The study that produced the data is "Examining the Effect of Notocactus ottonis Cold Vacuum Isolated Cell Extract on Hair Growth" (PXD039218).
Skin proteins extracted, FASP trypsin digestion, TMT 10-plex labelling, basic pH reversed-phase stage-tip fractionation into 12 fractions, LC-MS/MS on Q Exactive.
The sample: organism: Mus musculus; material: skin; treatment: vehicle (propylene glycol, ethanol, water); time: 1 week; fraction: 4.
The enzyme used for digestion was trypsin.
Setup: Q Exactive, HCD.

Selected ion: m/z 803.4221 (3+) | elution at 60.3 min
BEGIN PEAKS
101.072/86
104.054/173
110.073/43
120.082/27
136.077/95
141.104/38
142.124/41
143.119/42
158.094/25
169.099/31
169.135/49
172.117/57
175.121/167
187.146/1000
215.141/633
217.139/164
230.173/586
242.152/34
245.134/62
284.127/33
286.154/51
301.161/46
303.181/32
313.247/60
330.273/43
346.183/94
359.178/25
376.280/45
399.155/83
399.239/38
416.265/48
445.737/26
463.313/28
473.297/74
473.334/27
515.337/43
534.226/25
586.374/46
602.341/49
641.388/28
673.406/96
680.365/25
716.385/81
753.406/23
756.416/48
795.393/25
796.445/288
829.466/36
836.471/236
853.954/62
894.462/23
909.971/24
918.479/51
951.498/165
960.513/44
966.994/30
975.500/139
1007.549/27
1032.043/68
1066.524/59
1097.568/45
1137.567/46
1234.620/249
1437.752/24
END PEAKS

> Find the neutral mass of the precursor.
2407.244 Da, where the mass equals 3 times (m/z − 1.00728).

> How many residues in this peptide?
Length: 19 residues.

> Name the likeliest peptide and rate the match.
TLMLNEDK[TMT6plex]PADDYSAVLQR
Probability correct: 99%

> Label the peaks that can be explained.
{"imm Q": 101.072, "imm M": 104.054, "imm Y": 136.077, "int(PA-CO)": 141.104, "y1-NH3": 158.094, "int(PA)": 169.099, "y1": 175.121, "a2": 187.146, "b2": 215.141, "int(LM-CO)": 217.139, "tag ion": 230.173, "int(LQ)": 242.152, "int(LM)": 245.134, "int(PAD)": 284.127, "y2-NH3": 286.154, "y2": 303.181, "b3": 346.183, "int(MLN)": 359.178, "int(PADD)": 399.155, "y3-NH3": 399.239, "y3": 416.265, "int(DK[TMT6plex])": 473.297, "y4": 515.337, "y5": 586.374, "int(EDK[TMT6plex])": 602.341, "int(DK[TMT6plex]PA)": 641.388, "y6": 673.406, "int(NEDK[TMT6plex])": 716.385, "y12++": 796.445, "y7": 836.471, "y13++": 853.954, "y14-NH3++": 909.971, "y14++": 918.479, "y8": 951.498, "y15-NH3++": 966.994, "y15++": 975.500, "y16++": 1032.043, "y9": 1066.524, "y17++": 1097.568, "y10": 1137.567, "y11": 1234.620}

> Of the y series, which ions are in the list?
y1, y2, y3, y4, y5, y6, y7, y8, y9, y10, y11, y12, y13, y14, y15, y16 and y17.